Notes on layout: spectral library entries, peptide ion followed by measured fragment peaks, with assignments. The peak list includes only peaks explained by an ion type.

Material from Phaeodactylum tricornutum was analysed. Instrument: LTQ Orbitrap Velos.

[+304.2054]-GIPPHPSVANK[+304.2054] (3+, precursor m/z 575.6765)
110.071 34 imm(H)
284.161 7 internal PSV
305.215 5 cleaved tag
355.201 6 internal PSVA
362.229 14 b1
403.744 14 b5++
447.322 13 a2
451.315 24 y1
460.277 30 y6++
475.315 100 b2
565.359 23 y2
569.672 8 parent-H2O+++
572.371 8 b3
625.860 18 y9++
636.395 33 y3
637.408 6 y3 isotope
735.465 13 y4
778.480 7 a5
806.478 25 b5
822.495 16 y5
919.550 44 y6
Confidence in the match: 0.99